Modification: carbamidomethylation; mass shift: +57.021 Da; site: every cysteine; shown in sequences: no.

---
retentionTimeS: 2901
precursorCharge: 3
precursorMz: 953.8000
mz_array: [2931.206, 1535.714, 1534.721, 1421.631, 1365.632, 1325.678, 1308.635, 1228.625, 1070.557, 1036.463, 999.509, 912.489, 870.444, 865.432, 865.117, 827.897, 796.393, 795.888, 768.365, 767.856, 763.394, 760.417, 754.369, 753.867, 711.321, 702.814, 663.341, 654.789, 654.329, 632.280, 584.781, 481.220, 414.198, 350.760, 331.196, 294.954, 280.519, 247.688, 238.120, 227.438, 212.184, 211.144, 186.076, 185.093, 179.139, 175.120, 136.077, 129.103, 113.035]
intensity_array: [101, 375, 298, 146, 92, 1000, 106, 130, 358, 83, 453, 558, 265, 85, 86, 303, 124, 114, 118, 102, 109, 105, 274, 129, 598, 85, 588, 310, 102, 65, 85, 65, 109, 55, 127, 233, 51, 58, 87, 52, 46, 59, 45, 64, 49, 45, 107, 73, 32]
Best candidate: LPQWTHPNSMDNLPSAASPLEQNPSK
Estimated confidence: 90%
Calculated mass: 2858.3657 Da
Precursor mass error: +4.3 ppm
Cleavages seen: 9 of 25
Organism: Homo sapiens
Order not shown by the fragments: L1-P2, Q3-H6, P7-N12, S15-A16, P19-N23, P24-K26
Assignments:
1325.678	y13+
711.321	b12++
663.341	y13++
912.489	y8+
999.509	y9+
1535.714	b13+ M+1
1070.557	y10+
1534.721	b13+
1421.631	b12+
1228.625	y12+
331.196	y3+
768.365	b13++ M+1
763.394	b6+
414.198	internal-PSAAS
1308.635	y13-NH3+
654.329	y13-H2O++
767.856	b13++
702.814	b12-NH3++
129.103	y1-H2O+
185.093	internal-PS
211.144	b2+

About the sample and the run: Organism(s): Homo sapiens. The digesting enzyme was trypsin. Ions fragmented via HCD.